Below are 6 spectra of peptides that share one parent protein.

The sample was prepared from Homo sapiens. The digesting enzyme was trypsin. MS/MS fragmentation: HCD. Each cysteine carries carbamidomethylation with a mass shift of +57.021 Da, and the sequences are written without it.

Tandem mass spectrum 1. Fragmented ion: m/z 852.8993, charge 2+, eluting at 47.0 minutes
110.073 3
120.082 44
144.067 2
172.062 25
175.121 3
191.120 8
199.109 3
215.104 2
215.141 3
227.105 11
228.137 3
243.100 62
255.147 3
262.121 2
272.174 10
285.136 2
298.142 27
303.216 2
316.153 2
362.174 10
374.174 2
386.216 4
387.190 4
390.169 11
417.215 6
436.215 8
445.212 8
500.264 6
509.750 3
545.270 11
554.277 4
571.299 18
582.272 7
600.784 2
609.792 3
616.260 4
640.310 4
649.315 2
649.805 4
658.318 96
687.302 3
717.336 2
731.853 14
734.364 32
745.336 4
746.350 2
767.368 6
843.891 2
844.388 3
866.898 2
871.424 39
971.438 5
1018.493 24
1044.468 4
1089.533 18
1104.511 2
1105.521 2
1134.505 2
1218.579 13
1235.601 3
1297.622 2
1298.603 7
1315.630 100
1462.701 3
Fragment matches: 175.121 (y1 +R) | 272.174 (y2 +P) | 386.216 (y3 +N) | 500.264 (y4 +N) | 571.299 (y5 +A) | 734.364 (y6 +Y) | 871.424 (y7 +H) | 436.215 (y7++) | 1018.493 (y8 +F) | 509.750 (y8++) | 1089.533 (y9 +A) | 545.270 (y9++) | 1218.579 (y10 +E) | 609.792 (y10++) | 1315.630 (y11 +P) | 658.318 (y11++) | 1462.701 (y12 +F) | 731.853 (y12++) | 767.368 (y13++ +A) | 172.062 (b1 +[Acetyl]-E) | 243.100 (b2 +A) | 390.169 (b3 +F) | 616.260 (b5 +PE) | 687.302 (b6 +A) | 971.438 (b8 +FH) | 1134.505 (b9 +Y) | 255.147 (y2-NH3) | 554.277 (y5-NH3) | 717.336 (y6-NH3) | 600.784 (y10-H2O++) | 1297.622 (y11-H2O) | 1298.603 (y11-NH3) | 649.315 (y11-H2O++) | 649.805 (y11-NH3++) | 144.067 (a1) | 215.104 (a2) | 362.174 (a3) | 843.891 (precursor-H2O++) | 844.388 (precursor-NH3++) | 199.109 (internal PE-CO) | 227.105 (internal PE) | 285.136 (internal FH) | 298.142 (internal PEA) | 374.174 (internal FPE) | 445.212 (internal AFPE) | 582.272 (internal PEAFH) | 745.336 (internal PEAFHY) | 110.073 (imm(H)) | 120.082 (imm(F))
First choice: [Acetyl]-EAFPEAFHYANNPR [0.99]

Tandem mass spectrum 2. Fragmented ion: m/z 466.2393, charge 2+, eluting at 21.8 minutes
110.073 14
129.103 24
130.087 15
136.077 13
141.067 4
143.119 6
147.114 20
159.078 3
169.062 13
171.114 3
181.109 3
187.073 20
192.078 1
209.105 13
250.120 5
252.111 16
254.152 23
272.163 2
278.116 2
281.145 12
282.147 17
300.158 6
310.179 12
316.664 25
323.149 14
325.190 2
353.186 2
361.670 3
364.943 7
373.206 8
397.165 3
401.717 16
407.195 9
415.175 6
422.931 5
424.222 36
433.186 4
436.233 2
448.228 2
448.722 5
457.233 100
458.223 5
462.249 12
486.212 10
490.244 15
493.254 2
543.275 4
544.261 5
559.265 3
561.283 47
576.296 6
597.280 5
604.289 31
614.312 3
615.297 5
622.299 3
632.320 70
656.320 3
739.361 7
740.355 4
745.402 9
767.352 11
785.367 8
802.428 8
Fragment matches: 147.114 (y1 +K) | 310.179 (y2 +Y) | 424.222 (y3 +N) | 561.283 (y4 +H) | 281.145 (y4++) | 632.320 (y5 +A) | 316.664 (y5++) | 745.402 (y6 +I) | 373.206 (y6++) | 802.428 (y7 +G) | 401.717 (y7++) | 187.073 (b2 +EG) | 300.158 (b3 +I) | 622.299 (b6 +AHN) | 785.367 (b7 +Y) | 129.103 (y1-H2O) | 130.087 (y1-NH3) | 407.195 (y3-NH3) | 543.275 (y4-H2O) | 544.261 (y4-NH3) | 615.297 (y5-NH3) | 169.062 (b2-H2O) | 282.147 (b3-H2O) | 353.186 (b4-H2O) | 490.244 (b5-H2O) | 604.289 (b6-H2O) | 767.352 (b7-H2O) | 159.078 (a2) | 272.163 (a3) | 457.233 (precursor-H2O++) | 143.119 (internal GI-CO) | 171.114 (internal GI) | 181.109 (internal AH-CO) | 209.105 (internal AH) | 250.120 (internal NY-CO) | 252.111 (internal HN) | 278.116 (internal NY) | 323.149 (internal AHN) | 415.175 (internal HNY) | 436.233 (internal IAHN) | 486.212 (internal AHNY) | 110.073 (imm(H)) | 136.077 (imm(Y))
First choice: EGIAHNYK [0.99]

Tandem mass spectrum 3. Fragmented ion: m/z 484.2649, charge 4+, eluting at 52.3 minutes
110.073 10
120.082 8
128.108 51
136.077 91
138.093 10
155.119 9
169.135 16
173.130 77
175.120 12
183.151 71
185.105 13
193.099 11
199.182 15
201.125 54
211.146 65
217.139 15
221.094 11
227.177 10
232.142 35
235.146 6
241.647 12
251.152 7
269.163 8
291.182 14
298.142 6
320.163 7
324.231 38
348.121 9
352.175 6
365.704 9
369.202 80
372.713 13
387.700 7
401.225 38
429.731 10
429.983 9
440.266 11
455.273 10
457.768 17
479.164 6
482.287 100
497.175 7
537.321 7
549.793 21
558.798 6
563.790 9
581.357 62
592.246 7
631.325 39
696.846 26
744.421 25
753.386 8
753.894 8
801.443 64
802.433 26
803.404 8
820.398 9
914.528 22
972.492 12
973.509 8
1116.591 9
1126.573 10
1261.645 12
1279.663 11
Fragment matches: 175.120 (y1 +R) | 232.142 (y2 +G) | 369.202 (y3 +H) | 185.105 (y3++) | 482.287 (y4 +I) | 241.647 (y4++) | 581.357 (y5 +V) | 291.182 (y5++) | 744.421 (y6 +Y) | 372.713 (y6++) | 801.443 (y7 +G) | 401.225 (y7++) | 914.528 (y8 +L) | 457.768 (y8++) | 1116.591 (y10 +SD) | 558.798 (y10++) | 1279.663 (y11 +Y) | 201.125 (b2 +VT) | 352.175 (y3-NH3) | 549.793 (y10-H2O++) | 1261.645 (y11-H2O) | 631.325 (y11-H2O++) | 696.846 (y12-H2O++) | 753.386 (y13-H2O++) | 173.130 (a2) | 183.151 (internal PL-CO) | 193.099 (internal GY-CO) | 199.182 (internal LL-CO) | 211.146 (internal PL) | 221.094 (internal GY) | 227.177 (internal LL) | 251.152 (internal IH) | 320.163 (internal GYV) | 324.231 (internal PLL) | 455.273 (internal PLLM) | 497.175 (internal MYSD) | 110.073 (imm(H)) | 136.077 (imm(Y)) | 753.894 (y13-H2O++ isotope)
First choice: VTPLLMYSDLGYVIHGR [0.99]

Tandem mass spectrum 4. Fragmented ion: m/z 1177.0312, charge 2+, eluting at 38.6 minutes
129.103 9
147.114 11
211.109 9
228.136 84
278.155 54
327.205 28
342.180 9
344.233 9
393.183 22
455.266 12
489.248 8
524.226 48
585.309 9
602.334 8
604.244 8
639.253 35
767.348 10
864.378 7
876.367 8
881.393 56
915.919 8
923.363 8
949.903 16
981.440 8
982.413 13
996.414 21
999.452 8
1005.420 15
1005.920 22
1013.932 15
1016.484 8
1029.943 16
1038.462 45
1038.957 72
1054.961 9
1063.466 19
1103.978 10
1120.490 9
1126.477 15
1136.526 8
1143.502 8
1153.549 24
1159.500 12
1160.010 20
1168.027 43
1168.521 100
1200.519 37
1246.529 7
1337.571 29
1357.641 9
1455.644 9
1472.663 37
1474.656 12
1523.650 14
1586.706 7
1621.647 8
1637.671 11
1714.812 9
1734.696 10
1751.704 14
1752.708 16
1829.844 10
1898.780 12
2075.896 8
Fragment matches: 147.114 (y1 +K) | 278.155 (y2 +M) | 393.183 (y3 +D) | 524.226 (y4 +M) | 639.253 (y5 +D) | 767.348 (y6 +K) | 881.393 (y7 +N) | 996.414 (y8 +D) | 1143.502 (y9 +F) | 1200.519 (y10 +G) | 1337.571 (y11 +H) | 1523.650 (y13 +GE) | 1637.671 (y14 +N) | 876.367 (y15++ +N) | 1898.780 (y16 +F) | 949.903 (y16++) | 1013.932 (y17++ +Q) | 1063.466 (y18++ +V) | 1120.490 (y19++ +N) | 228.136 (b2 +IN) | 327.205 (b3 +V) | 455.266 (b4 +Q) | 602.334 (b5 +F) | 1016.484 (b9) | 1153.549 (b10 +H) | 1357.641 (b12 +GF) | 1472.663 (b13 +D) | 1586.706 (b14 +N) | 1714.812 (b15 +K) | 1829.844 (b16 +D) | 2075.896 (b18 +MD) | 1038.462 (b18++) | 1103.978 (b19++ +M) | 129.103 (y1-H2O) | 864.378 (y7-NH3) | 1126.477 (y9-NH3) | 1734.696 (y15-NH3) | 1005.420 (y17-NH3++) | 1054.961 (y18-NH3++) | 211.109 (b2-NH3) | 585.309 (b5-NH3) | 999.452 (b9-NH3) | 1136.526 (b10-NH3) | 1455.644 (b13-NH3) | 1029.943 (b18-NH3++) | 1168.027 (precursor-H2O++) | 1168.521 (precursor-NH3++) | 342.180 (internal NVQ) | 489.248 (internal NVQF) | 1005.920 (y17-NH3++ isotope) | 1038.957 (b18++ isotope)
First choice: INVQFNNGEHGFDNKDMDMK [0.99]

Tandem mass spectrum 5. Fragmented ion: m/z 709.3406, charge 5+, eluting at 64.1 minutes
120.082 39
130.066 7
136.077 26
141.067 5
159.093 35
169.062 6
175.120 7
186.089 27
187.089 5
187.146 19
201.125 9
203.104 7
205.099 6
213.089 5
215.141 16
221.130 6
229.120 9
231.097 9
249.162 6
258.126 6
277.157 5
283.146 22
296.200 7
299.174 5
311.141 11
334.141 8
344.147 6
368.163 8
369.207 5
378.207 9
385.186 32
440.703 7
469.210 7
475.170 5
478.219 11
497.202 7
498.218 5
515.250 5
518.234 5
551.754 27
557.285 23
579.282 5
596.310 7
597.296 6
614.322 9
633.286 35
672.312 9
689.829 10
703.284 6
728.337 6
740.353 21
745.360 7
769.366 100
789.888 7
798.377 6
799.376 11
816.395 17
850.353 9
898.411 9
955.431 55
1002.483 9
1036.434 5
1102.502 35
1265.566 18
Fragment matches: 175.120 (y1 +R) | 369.207 (y3 +GH) | 557.285 (y5 +ST) | 672.312 (y6 +D) | 769.366 (y7 +P) | 385.186 (y7++) | 898.411 (y8 +E) | 955.431 (y9 +G) | 478.219 (y9++) | 1102.502 (y10 +F) | 551.754 (y10++) | 1265.566 (y11 +Y) | 633.286 (y11++) | 689.829 (y12++ +L) | 740.353 (y13++ +T) | 789.888 (y14++ +V) | 186.089 (b2 +AN) | 299.174 (b3 +I) | 515.250 (b5 +DT) | 614.322 (b6 +V) | 745.360 (b7 +M) | 816.395 (b8 +A) | 1002.483 (b9 +W) | 440.703 (y8-H2O++) | 469.210 (y9-H2O++) | 169.062 (b2-NH3) | 596.310 (b6-H2O) | 597.296 (b6-NH3) | 728.337 (b7-NH3) | 799.376 (b8-NH3) | 187.146 (internal TL-CO) | 201.125 (internal TV) | 203.104 (internal TE-CO) | 205.099 (internal FG) | 213.089 (internal PD) | 215.141 (internal TL) | 229.120 (internal ID) | 231.097 (internal TE) | 249.162 (internal LY-CO) | 258.126 (internal AW) | 277.157 (internal LY) | 283.146 (internal YF-CO) | 311.141 (internal YF) | 334.141 (internal FGE) | 344.147 (internal DLD) | 368.163 (internal YFG) | 378.207 (internal TLY) | 475.170 (internal TEED) | 120.082 (imm(F)) | 136.077 (imm(Y)) | 159.093 (imm(W))
First choice: ANIDTVMAWFTEEDLDLVTLYFGEPDSTGHR [0.99]

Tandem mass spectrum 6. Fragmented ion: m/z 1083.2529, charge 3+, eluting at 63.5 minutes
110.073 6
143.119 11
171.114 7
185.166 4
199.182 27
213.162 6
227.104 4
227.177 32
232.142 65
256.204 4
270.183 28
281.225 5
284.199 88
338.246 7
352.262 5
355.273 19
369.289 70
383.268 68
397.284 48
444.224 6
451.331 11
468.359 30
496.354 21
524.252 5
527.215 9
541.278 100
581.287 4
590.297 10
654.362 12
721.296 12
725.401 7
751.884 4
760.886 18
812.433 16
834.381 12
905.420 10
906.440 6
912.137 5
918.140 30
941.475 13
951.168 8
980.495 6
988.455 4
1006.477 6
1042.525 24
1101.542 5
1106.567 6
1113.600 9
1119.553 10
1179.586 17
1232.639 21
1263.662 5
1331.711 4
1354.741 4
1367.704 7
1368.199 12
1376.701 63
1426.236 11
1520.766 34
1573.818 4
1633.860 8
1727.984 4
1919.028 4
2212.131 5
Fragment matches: 232.142 (y2 +GR) | 444.224 (y4 +PD) | 541.278 (y5 +P) | 654.362 (y6 +L) | 725.401 (y7 +A) | 812.433 (y8 +S) | 941.475 (y9 +E) | 1042.525 (y10 +T) | 1179.586 (y11 +H) | 590.297 (y11++) | 1520.766 (y14 +PML) | 760.886 (y14++) | 1633.860 (y15 +L) | 1919.028 (y18 +ATL) | 1113.600 (y21++ +GHL) | 1263.662 (y24++ +AND) | 1376.701 (y26++ +PE) | 1426.236 (y27++ +V) | 227.177 (b2 +LL) | 284.199 (b3 +G) | 397.284 (b4 +I) | 496.354 (b5 +V) | 1727.984 (b17) | 524.252 (y5-NH3) | 581.287 (y11-H2O++) | 751.884 (y14-H2O++) | 1367.704 (y26-H2O++) | 1368.199 (y26-NH3++) | 199.182 (a2) | 256.204 (a3) | 369.289 (a4) | 468.359 (a5) | 143.119 (internal LG-CO) | 171.114 (internal LG) | 185.166 (internal IV-CO) | 213.162 (internal IV) | 227.104 (internal PE) | 270.183 (internal GIV) | 383.268 (internal LGIV) | 527.215 (internal PEAND) | 110.073 (imm(H))
First choice: LLGIVPEANDGHLATLLPMLHTESALPPDGR [0.99]

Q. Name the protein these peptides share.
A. Ectonucleotide pyrophosphatase/phosphodiesterase family member 7 (ENPP7, Q6UWV6).

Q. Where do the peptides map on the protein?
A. EGIAHNYK (160-167), ANIDTVMAWFTEEDLDLVTLYFGEPDSTGHR (174-204), EAFPEAFHYANNPR (313-326), VTPLLMYSDLGYVIHGR (327-343), INVQFNNGEHGFDNKDMDMK (344-363), LLGIVPEANDGHLATLLPMLHTESALPPDGR (394-424).

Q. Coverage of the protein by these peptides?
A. The peptides include 121 of the 458 residues of the protein (26%).